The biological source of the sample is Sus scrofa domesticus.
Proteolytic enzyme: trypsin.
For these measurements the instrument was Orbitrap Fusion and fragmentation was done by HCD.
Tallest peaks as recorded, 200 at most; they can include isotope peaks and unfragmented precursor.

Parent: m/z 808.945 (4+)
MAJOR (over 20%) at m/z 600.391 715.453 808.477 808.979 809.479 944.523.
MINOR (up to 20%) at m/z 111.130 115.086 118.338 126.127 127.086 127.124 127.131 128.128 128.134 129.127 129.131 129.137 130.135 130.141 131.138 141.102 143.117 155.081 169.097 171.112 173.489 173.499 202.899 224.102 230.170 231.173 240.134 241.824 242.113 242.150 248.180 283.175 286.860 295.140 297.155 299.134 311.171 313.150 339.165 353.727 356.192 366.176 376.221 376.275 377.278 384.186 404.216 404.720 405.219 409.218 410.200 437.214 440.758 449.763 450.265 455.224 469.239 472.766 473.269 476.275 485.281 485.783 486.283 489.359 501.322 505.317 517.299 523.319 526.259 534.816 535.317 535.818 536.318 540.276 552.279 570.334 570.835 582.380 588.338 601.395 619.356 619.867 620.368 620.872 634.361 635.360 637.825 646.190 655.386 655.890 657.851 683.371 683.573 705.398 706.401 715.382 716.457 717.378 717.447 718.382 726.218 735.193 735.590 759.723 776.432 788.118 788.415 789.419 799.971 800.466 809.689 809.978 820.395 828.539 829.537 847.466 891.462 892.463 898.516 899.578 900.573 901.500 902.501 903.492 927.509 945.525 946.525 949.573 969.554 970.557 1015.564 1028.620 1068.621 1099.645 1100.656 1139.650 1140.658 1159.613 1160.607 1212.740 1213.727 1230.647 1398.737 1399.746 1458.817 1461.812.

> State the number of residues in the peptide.
A total of 33 residues.

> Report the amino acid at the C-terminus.
K, lysine.

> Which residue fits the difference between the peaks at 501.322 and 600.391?
Subtraction gives 99.069, which matches the residue mass of valine (V) (99.068).

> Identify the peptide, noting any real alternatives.
(+229.16)-LASVPSGGAVAVAAAPGSAAPAAGSAPAAAEEK(+229.16) (confidence 99%)

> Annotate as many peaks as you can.
376.275 [y(1)], 505.317 [y(2)], 634.361 [y(3)], 705.398 [y(4)], 776.432 [y(5)], 847.466 [y(6)], 944.523 [y(7)], 472.766 [y(7)(2+)], 1015.564 [y(8)], 1159.613 [y(10)], 1230.647 [y(11)], 1398.737 [y(13)], 891.462 [y(18)(2+)], 501.322 [b(3)], 600.391 [b(4)], 898.516 [b(8)], 969.554 [b(9)], 1068.621 [b(10)], 1139.650 [b(11)], 582.380 [b(4)-18], 224.102 [internal-PSG-18], 240.134 [internal-AAP], 242.113 [internal-PSG], 242.150 [internal-AVA], 297.155 [internal-AAPG], 299.134 [internal-PSGG], 311.171 [internal-AAAP], 313.150 [internal-APGS], 384.186 [internal-PGSAA], 455.224 [internal-PAAGSA], 469.239 [internal-PSGGAV], 230.170 [intact tag], 126.127 [reporter], 127.124 [reporter], 127.131 [reporter], 128.128 [reporter], 128.134 [reporter], 129.127 [reporter], 129.131 [reporter], 129.137 [reporter], 130.135 [reporter], 130.141 [reporter], 131.138 [reporter], 231.173 [intact tag+i], 377.278 [y(1)+i], 473.269 [y(7)(2+)+i], 601.395 [b(4)+i], 635.360 [y(3)+i], 706.401 [y(4)+i], 945.525 [y(7)+i], 946.525 [y(7)+2i], 970.557 [b(9)+i], 1140.658 [b(11)+i], 1160.607 [y(10)+i], 1399.746 [y(13)+i]

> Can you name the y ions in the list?
y1, y2, y3, y4, y5, y6, y7, y8, y10, y11, y13 and y18.

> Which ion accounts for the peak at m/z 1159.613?
m/z 1159.613 = y(10); the last 10 residues (GSAPAAAEEK), charge 1+.

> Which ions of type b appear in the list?
b3, b4, b8, b9, b10 and b11.

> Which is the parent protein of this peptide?
Large ribosomal subunit protein P2 (A0A480VEA4), residues 141 to 173; it is shared, with other genes numbering 6.